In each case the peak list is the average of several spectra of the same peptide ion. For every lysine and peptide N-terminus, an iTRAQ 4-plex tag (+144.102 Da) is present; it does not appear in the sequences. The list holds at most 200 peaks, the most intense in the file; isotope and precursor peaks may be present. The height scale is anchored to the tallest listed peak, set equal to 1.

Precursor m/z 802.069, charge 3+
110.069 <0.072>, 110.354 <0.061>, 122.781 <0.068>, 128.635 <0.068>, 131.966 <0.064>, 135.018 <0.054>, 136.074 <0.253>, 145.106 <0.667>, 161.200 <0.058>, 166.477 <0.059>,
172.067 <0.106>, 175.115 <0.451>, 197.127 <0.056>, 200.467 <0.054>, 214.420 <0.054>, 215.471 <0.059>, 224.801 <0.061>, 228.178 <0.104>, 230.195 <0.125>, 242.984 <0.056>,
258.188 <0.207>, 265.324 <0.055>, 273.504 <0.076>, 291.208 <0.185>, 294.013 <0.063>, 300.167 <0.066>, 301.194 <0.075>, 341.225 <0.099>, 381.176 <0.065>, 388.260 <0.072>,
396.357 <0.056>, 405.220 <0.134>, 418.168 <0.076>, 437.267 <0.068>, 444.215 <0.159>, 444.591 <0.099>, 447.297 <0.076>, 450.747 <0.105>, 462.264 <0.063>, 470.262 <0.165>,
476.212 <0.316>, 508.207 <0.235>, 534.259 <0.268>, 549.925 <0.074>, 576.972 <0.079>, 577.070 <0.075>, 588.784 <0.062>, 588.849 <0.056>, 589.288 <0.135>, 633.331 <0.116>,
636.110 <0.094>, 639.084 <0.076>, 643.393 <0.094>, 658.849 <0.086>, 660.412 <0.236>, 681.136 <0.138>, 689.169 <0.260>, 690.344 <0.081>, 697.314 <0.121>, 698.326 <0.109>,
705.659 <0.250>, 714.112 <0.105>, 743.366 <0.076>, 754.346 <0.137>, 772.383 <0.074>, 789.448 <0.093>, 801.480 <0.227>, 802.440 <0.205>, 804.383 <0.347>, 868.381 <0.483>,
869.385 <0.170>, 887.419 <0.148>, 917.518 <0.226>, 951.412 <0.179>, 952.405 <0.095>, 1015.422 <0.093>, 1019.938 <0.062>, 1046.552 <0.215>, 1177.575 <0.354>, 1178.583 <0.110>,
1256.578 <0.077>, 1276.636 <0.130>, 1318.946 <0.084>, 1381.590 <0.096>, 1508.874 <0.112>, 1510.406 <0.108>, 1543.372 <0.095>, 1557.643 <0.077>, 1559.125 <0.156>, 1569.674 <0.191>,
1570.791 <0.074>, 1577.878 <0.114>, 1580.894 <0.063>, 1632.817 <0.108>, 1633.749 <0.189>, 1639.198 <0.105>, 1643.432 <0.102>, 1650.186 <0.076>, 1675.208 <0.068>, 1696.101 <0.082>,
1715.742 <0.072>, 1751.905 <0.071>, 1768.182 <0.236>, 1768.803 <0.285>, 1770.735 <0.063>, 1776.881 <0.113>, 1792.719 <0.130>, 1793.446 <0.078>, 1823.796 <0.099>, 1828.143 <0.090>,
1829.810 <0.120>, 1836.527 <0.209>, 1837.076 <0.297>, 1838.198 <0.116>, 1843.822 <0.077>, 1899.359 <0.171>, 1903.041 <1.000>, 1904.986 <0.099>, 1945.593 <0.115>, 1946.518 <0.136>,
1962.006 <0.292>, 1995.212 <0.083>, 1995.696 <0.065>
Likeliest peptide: LM(+15.99)EYGNM(+15.99)LVMEQENVKR, 99%
Mods: oxidation on M2 and oxidation on M7
Theoretical neutral mass: 2403.1840 Da
Cleavages seen: 15 of 16
Source protein: Ribulose bisphosphate carboxylase/oxygenase activase, chloroplastic (RCA, P10896)
Residues: 393-409
Order not fixed by the main ion series: N14-V15
Assigned peaks: 136.074 immonium Y; 145.106 cleaved tag; 175.115 y1; 230.195 a1; 258.188 b1; 341.225 b2-CH4SO; 405.220 b2; 447.297 y2; 450.747 y6-NH3(2+); 470.262 b3-CH4SO; 534.259 b3; 589.288 y8(2+); 633.331 b4-CH4SO; 643.393 y4-NH3; 660.412 y4; 690.344 b5-CH4SO; 697.314 b4; 698.326 b4 13C; 754.346 b5; 789.448 y5; 804.383 b6-CH4SO; 868.381 b6; 869.385 b6 13C; 917.518 y6; 951.412 b7-CH4SO; 952.405 b7-CH4SO 13C; 1015.422 b7; 1046.552 y7; 1177.575 y8; 1178.583 y8 13C; 1276.636 y9; 1632.817 y12-H2O; 1633.749 y12-NH3

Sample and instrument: Taxon: Arabidopsis thaliana. Fragmentation technique: HCD.